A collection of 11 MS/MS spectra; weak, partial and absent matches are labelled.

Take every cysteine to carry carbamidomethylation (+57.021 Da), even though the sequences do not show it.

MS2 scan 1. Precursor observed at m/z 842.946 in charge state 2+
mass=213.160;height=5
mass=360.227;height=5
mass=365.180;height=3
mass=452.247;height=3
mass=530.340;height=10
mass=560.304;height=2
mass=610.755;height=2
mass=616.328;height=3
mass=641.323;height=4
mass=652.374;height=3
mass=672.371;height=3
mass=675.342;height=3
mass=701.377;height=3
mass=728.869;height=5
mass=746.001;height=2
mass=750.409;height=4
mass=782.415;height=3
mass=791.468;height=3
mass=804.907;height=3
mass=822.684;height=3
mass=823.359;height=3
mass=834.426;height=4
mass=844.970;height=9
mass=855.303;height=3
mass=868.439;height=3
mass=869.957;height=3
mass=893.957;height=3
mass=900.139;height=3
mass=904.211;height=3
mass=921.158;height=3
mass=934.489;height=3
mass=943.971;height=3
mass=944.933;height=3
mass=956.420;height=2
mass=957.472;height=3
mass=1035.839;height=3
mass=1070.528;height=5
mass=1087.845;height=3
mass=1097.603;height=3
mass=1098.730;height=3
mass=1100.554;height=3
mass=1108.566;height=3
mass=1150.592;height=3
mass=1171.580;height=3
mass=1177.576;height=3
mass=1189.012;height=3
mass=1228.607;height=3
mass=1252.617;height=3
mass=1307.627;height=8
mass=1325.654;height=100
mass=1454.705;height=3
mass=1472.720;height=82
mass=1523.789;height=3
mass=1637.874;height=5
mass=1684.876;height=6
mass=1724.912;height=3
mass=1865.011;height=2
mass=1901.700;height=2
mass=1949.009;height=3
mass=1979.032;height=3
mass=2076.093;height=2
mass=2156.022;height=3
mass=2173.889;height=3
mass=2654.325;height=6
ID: VIFPGTGYLCLVW(diox)K - 90%
Modified residues: dioxidation on W13
Fragment annotation: 365.180 y2+; 1070.528 y8+; 1171.580 y9+; 1228.607 y10+; 1325.654 y11+; 1472.720 y12+; 213.160 b2+; 360.227 b3+; 672.371 b7+; 560.304 y4-NH3+; 1307.627 y11-H2O+; 1454.705 y12-H2O+; 834.426 prec-NH3++; 1684.876 prec+

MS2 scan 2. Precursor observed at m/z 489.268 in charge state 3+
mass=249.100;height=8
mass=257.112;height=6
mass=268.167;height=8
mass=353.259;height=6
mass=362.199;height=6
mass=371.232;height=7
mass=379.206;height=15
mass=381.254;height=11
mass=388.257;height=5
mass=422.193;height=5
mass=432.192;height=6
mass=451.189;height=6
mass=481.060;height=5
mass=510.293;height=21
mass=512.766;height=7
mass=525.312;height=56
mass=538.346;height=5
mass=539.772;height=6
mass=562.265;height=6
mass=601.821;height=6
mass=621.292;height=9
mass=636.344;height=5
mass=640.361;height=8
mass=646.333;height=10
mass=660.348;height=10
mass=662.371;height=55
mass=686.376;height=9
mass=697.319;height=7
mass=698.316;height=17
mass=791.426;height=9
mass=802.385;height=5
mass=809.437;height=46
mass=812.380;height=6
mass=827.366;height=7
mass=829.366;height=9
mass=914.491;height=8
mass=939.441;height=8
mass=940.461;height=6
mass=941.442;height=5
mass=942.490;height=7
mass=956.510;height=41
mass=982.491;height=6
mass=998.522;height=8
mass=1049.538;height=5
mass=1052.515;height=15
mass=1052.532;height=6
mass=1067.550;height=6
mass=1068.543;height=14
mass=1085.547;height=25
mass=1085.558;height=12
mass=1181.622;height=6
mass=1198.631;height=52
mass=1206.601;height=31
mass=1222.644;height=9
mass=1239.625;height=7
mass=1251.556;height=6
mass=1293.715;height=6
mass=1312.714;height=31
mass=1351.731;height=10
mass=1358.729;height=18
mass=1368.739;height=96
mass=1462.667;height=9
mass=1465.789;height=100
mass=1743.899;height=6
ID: PGILEFFHHQLK - 99%
Modified residues: none
Peptide ends: one end was not made by the enzyme
Fragment annotation: 388.257 y3+; 525.312 y4+; 662.371 y5+; 809.437 y6+; 956.510 y7+; 1085.558 y8+; 1198.631 y9+; 1368.739 y11+; 268.167 b3+; 381.254 b4+; 510.293 b5+; 539.772 b9++; 1206.601 b10+; 660.348 b11++; 371.232 y3-NH3+; 1067.550 y8-H2O+; 1068.543 y8-NH3+; 1181.622 y9-NH3+; 1293.715 y10-H2O+; 1351.731 y11-NH3+; 1465.789 prec+; 379.206 internal HQL; 422.193 internal FHH

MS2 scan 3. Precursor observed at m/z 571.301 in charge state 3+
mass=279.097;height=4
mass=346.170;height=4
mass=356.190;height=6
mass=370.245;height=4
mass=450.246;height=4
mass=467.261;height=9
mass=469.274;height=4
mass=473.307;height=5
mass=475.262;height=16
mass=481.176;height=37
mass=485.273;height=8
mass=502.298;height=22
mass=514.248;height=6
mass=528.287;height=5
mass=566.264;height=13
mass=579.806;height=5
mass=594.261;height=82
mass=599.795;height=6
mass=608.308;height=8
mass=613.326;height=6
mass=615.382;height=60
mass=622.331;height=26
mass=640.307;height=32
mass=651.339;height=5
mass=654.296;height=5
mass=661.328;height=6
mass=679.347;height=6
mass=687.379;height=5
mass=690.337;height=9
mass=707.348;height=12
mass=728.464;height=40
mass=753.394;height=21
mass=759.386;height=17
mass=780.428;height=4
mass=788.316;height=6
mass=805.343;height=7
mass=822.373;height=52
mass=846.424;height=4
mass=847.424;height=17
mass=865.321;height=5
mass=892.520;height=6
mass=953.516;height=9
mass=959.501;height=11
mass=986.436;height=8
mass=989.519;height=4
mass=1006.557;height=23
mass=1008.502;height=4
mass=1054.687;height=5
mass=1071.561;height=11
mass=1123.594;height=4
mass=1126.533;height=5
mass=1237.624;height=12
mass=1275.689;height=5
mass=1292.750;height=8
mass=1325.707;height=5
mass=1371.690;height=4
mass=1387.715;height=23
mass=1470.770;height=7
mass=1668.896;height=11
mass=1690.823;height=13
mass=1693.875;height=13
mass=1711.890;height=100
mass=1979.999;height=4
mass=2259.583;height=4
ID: QT(-h2o)LWELLSHFAQTR - 80%
Fragment annotation: 475.262 y4+; 622.331 y5+; 759.386 y6+; 846.424 y7+; 959.501 y8+; 1387.715 y11+; 640.307 b5+; 753.394 b6+; 953.516 b8+; 1237.624 b10+; 528.287 y9-NH3++; 1711.890 prec+

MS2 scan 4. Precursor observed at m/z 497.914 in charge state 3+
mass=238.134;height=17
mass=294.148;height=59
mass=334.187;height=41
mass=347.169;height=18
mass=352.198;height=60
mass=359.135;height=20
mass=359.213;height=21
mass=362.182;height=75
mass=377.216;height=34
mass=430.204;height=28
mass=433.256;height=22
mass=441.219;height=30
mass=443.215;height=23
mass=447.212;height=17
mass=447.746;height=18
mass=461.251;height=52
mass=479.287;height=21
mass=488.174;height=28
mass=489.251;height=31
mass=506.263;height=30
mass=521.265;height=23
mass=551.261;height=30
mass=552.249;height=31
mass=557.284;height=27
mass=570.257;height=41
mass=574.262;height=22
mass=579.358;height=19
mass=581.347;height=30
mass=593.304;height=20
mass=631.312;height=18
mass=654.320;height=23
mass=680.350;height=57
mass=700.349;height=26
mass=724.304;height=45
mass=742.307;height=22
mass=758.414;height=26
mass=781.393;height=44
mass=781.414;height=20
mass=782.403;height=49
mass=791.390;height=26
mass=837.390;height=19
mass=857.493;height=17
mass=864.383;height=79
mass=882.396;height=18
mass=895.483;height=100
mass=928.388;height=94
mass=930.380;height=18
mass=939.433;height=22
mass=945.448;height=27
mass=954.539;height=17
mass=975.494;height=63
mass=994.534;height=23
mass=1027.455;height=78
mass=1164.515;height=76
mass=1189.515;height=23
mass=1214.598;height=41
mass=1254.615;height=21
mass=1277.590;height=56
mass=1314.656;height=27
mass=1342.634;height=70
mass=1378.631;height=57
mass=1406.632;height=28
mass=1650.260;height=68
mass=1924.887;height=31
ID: LTLHVGD(-h2o)GFEFM(ox)K - 80%
Fragment annotation: 294.148 y2+; 441.219 y3+; 570.257 y4+; 928.388 y8+; 1027.455 y9+; 1164.515 y10+; 1277.590 y11+; 1378.631 y12+; 377.216 y3-CH4SO+; 506.263 y4-CH4SO+; 552.249 y4-H2O+; 864.383 y8-CH4SO+; 334.187 internal TLH-H2O; 352.198 internal TLH; 359.135 internal GD(-h2o)GF

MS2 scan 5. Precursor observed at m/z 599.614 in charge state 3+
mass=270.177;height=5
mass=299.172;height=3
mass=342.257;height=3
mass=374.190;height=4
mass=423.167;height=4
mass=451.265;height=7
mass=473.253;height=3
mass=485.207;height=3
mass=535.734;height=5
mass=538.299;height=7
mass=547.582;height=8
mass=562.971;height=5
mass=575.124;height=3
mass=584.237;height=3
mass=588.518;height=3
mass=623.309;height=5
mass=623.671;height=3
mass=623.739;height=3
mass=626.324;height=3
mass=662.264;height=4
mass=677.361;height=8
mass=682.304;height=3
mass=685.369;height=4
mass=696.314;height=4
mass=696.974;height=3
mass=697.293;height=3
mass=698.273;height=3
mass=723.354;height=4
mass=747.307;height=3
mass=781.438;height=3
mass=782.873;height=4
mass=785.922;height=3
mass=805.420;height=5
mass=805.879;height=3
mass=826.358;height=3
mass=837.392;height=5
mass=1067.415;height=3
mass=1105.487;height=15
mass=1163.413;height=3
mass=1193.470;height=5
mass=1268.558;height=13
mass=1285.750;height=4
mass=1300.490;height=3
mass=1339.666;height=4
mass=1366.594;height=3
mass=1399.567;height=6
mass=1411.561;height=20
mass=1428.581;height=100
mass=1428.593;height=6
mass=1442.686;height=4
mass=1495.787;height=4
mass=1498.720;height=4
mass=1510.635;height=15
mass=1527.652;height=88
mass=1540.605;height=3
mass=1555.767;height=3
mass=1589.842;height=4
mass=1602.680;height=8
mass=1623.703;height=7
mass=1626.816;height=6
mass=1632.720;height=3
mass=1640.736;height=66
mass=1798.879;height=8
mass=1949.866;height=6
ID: GVLVCYMHNHNHSTK - 99%
Modified residues: only the fixed ones
Peptide ends: one end was not made by the enzyme
Fragment annotation: 723.354 y6+; 837.392 y7+; 1105.487 y9+; 1268.558 y10+; 1428.593 y11+; 1527.652 y12+; 1640.736 y13+; 547.582 y13+++; 270.177 b3+; 1411.561 y11-NH3+; 1510.635 y12-NH3+; 1623.703 y13-NH3+; 1632.720 b14-H2O+; 423.167 internal VCY

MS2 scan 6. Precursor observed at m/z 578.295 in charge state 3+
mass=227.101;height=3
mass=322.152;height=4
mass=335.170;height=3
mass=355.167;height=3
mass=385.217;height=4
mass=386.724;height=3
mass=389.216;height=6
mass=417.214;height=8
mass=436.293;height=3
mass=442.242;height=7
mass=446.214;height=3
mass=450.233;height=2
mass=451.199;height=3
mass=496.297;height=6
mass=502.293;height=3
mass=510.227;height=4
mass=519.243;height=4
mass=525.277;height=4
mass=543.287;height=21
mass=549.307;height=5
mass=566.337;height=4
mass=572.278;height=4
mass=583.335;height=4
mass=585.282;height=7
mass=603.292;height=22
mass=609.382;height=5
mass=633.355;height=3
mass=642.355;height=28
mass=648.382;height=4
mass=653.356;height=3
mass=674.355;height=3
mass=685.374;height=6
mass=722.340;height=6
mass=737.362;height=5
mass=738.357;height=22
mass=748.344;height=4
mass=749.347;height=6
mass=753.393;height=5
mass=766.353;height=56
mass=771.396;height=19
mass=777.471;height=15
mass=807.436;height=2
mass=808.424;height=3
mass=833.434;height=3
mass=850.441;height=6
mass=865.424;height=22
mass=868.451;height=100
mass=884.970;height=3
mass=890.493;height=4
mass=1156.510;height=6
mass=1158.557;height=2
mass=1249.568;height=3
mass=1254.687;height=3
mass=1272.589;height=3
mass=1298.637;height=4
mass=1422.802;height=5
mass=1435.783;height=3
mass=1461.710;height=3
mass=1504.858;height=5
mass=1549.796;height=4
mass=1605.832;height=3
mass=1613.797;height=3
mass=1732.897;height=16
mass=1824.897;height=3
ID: T(-h2o)FSVWYVPEVTGTHK - 50% / TFS(-h2o)VWYVPEVTGTHK - 35%
The fragments leave the site open.
Fragment annotation for the leading candidate: 385.217 y3+; 442.242 y4+; 543.287 y5+; 642.355 y6+; 771.396 y7+; 868.451 y8+; 417.214 b4+; 603.292 b5+; 766.353 b6+; 865.424 b7+; 525.277 y5-H2O+; 753.393 y7-H2O+; 850.441 y8-H2O+; 1298.637 y11-H2O+; 585.282 b5-H2O+; 748.344 b6-H2O+; 389.216 a4+; 738.357 a6+; 227.101 internal PE

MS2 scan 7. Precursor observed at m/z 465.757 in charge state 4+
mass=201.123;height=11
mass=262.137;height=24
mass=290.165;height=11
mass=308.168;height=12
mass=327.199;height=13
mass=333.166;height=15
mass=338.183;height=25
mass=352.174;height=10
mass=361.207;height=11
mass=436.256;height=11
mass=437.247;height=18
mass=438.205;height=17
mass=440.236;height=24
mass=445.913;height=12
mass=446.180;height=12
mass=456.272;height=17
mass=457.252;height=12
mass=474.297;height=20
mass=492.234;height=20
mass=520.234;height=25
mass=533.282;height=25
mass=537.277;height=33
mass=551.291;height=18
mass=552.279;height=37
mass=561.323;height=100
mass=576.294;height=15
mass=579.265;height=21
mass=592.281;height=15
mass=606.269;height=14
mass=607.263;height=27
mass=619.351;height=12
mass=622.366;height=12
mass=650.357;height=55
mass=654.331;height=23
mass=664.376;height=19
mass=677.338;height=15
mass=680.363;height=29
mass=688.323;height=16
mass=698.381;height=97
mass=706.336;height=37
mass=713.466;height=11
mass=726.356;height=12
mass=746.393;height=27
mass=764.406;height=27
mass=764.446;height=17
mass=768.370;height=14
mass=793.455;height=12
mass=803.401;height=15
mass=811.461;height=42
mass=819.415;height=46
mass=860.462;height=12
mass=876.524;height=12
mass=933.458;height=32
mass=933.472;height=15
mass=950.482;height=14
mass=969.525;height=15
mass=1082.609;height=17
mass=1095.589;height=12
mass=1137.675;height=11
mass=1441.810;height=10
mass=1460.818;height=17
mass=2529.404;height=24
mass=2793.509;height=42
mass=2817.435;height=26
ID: WNVHSVLNVLHSLVDK - 99%
Modified residues: none
Peptide ends: one end was not made by the enzyme
Fragment annotation: 262.137 y2+; 361.207 y3+; 474.297 y4+; 561.323 y5+; 698.381 y6+; 811.461 y7+; 1137.675 y10+; 1460.818 y13+; 950.482 b8+; 650.357 b11++; 680.363 y6-H2O+; 793.455 y7-H2O+; 520.234 b4-NH3+; 606.269 b5-H2O+; 607.263 b5-NH3+; 706.336 b6-NH3+; 819.415 b7-NH3+; 933.458 b8-NH3+; 201.123 internal SL; 338.183 internal LHS; 437.247 internal HSVL; 438.205 internal NVHS

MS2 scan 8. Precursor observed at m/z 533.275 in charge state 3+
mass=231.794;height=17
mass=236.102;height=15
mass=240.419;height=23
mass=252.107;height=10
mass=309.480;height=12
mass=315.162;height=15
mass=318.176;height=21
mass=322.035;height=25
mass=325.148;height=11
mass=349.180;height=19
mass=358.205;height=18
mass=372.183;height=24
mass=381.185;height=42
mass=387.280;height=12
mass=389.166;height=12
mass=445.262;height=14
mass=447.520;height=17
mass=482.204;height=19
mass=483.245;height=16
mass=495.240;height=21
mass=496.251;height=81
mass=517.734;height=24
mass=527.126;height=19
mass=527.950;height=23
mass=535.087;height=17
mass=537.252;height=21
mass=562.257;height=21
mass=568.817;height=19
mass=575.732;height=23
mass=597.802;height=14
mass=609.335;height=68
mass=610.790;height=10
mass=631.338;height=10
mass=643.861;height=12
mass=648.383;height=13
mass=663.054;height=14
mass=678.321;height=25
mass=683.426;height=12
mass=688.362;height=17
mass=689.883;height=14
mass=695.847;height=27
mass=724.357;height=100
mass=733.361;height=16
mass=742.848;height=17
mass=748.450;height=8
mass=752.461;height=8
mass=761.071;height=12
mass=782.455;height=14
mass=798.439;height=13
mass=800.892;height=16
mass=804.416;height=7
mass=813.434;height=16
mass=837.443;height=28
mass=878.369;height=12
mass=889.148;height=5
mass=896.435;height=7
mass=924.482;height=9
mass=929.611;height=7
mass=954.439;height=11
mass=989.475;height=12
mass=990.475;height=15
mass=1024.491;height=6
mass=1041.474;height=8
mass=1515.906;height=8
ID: ATHHNLSLDIFSSR - 90%
Modified residues: none
Peptide ends: one end was not made by the enzyme
Fragment annotation: 349.180 y3+; 496.251 y4+; 609.335 y5+; 724.357 y6+; 837.443 y7+; 924.482 y8+; 381.185 b7++; 989.475 b9+; 495.240 b9++; 372.183 b7-H2O++; 389.166 internal HHN

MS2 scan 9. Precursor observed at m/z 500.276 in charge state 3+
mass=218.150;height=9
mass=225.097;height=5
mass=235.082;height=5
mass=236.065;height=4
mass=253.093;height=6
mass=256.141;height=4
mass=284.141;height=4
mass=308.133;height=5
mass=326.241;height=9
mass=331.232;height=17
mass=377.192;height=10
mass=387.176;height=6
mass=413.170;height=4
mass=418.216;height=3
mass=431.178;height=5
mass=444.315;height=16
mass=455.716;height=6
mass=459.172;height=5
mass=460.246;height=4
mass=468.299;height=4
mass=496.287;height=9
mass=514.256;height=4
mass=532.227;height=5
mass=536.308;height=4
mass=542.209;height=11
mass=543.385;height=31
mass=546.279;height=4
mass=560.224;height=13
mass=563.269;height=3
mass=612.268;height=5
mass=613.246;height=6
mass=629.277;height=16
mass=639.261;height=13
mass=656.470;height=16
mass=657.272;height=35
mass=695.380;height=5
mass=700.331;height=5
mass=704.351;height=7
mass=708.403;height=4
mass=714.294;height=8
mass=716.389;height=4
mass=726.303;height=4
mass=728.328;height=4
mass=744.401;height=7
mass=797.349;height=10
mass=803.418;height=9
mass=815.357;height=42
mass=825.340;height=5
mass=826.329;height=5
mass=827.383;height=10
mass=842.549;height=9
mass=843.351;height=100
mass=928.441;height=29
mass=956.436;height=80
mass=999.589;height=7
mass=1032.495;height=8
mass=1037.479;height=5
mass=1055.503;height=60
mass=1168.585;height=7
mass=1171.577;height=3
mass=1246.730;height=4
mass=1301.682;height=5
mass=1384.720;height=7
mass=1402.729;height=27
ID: DHS(-h2o)HTPWIVIIAK - 50% / DHSHT(-h2o)PWIVIIAK - 40%
The fragments leave the site open.
Fragment annotation for the leading candidate: 218.150 y2+; 331.232 y3+; 444.315 y4+; 543.385 y5+; 656.470 y6+; 842.549 y7+; 1246.730 y11+; 253.093 b2+; 459.172 b4+; 560.224 b5+; 657.272 b6+; 843.351 b7+; 956.436 b8+; 1055.503 b9+; 1168.585 b10+; 235.082 b2-H2O+; 542.209 b5-H2O+; 639.261 b6-H2O+; 825.340 b7-H2O+; 413.170 b7-H2O++; 225.097 a2+; 431.178 a4+; 532.227 a5+; 629.277 a6+; 815.357 a7+; 928.441 a8+; 284.141 internal PW; 308.133 internal S(-h2o)HT; 326.241 internal IVI; 496.287 internal PWIV

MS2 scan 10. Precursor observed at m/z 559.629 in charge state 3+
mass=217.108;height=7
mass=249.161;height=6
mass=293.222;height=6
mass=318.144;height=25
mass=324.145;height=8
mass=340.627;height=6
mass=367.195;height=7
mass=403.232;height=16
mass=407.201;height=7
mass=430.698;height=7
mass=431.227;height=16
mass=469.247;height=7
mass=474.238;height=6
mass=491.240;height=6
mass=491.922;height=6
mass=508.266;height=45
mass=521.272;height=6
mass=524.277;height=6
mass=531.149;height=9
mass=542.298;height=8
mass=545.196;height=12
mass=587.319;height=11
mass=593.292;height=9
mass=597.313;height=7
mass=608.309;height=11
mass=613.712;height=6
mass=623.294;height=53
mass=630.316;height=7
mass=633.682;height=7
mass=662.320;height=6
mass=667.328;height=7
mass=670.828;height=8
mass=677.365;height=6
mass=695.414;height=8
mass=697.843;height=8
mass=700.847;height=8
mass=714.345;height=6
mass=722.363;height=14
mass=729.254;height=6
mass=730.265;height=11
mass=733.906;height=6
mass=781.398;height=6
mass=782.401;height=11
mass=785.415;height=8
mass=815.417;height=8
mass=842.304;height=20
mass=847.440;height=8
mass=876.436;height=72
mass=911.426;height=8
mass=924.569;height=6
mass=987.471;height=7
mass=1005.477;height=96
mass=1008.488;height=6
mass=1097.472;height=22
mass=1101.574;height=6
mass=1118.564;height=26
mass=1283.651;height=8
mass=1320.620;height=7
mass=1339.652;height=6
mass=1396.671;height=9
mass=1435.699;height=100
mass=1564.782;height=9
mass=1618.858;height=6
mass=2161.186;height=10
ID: LKPGYLEAT(-h2o)VDWFR - 85%
Modified residues: dehydration on T9
Fragment annotation: 508.266 y3+; 623.294 y4+; 722.363 y5+; 876.436 y7+; 1005.477 y8+; 1118.564 y9+; 1435.699 y12+; 782.401 y13++; 491.240 y3-NH3+; 987.471 y8-H2O+; 542.298 b5-NH3+; 318.144 internal PGY; 431.227 internal PGYL

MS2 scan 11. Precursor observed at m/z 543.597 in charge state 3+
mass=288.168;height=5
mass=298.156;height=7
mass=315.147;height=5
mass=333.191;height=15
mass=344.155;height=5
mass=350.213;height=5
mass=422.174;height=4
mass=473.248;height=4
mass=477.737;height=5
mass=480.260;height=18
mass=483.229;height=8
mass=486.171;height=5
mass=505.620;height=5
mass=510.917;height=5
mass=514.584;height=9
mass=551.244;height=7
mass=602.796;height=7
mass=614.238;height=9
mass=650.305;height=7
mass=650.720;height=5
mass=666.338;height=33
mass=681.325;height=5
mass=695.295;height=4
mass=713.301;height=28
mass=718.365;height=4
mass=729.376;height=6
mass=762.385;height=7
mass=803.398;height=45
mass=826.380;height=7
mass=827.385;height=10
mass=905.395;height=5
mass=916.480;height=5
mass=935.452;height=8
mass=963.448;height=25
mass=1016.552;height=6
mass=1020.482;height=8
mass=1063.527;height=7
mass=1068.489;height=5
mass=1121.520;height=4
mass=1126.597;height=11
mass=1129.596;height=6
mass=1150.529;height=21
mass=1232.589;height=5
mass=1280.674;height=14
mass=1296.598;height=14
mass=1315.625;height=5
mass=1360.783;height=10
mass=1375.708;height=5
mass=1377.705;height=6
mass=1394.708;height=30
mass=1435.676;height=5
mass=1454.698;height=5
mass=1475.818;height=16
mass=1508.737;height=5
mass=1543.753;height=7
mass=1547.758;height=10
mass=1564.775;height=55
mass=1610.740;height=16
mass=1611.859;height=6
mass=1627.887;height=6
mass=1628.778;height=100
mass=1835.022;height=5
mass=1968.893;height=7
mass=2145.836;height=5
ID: SM(ox)NHQVIHWFWK - 99%
Modified residues: oxidation on M2
Peptide ends: one end was not made by the enzyme
Fragment annotation: 333.191 y2+; 480.260 y3+; 666.338 y4+; 803.398 y5+; 916.480 y6+; 1280.674 y9+; 1394.708 y10+; 514.584 y11+++; 486.171 b4+; 614.238 b5+; 713.301 b6+; 826.380 b7+; 963.448 b8+; 1296.598 b10+; 422.174 b4-CH4SO+; 695.295 b6-H2O+; 762.385 b7-CH4SO+; 1232.589 b10-CH4SO+; 935.452 a8+; 1628.778 prec+

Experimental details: The sample comes from Mus musculus. The enzyme used for digestion was trypsin. Instrument used: timsTOF Pro. The software merged each recognised isotope cluster into one peak at charge 1.